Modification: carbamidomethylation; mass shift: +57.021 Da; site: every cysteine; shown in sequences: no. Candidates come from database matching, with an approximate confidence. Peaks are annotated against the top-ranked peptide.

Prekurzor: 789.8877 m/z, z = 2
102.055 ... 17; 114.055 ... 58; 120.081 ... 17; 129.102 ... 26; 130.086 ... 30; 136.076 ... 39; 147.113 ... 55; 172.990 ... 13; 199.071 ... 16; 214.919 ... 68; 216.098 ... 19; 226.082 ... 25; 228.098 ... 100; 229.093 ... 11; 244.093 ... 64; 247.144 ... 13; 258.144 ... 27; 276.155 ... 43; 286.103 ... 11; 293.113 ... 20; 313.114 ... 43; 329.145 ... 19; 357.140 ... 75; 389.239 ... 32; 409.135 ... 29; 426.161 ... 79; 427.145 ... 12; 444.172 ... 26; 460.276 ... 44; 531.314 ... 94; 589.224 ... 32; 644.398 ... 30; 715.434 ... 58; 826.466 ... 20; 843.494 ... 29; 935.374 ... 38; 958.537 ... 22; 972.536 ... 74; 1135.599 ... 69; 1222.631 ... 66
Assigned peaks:
- 147.113: y1
- 276.155: y2
- 389.239: y3
- 460.276: y4
- 531.314: y5
- 644.398: y6
- 715.434: y7
- 843.494: y8
- 972.536: y9
- 1135.599: y10
- 1222.631: y11
- 114.055: b1
- 228.098: b2
- 357.140: b3
- 444.172: b4
- 935.374: b8
- 129.102: y1-H2O
- 130.086: y1-NH3
- 258.144: y2-H2O
- 826.466: y8-NH3
- 426.161: b4-H2O
- 427.145: b4-NH3
- 589.224: b5-H2O
- 329.145: a3
- 216.098: int(NE-CO)
- 226.082: int(NE-H2O)
- 244.093: int(NE)
- 293.113: int(YE)
- 102.055: Imm-E
- 136.076: Imm-Y
Putative IDs:
  [Acetyl]-ANESYEQAIAALEK (0.99)
Molecular formula: C68H107N17O26
Calculated mass: 1577.7573 Da
Share of listed intensity explained: 84%
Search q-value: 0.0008
Precursor neutral mass: 1577.761 Da
Order not shown by the fragments: none

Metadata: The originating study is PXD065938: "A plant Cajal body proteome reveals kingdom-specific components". Taxonomy: Nicotiana benthamiana. Experimental condition: material: leaf; extract: streptavidin-enriched biotinylated proteins; treatment: biotin labelling; method: Q Exactive HF, top7; pooled peak list. Proteins were proteolysed with trypsin. The software merged each recognised isotope cluster into one peak at charge 1.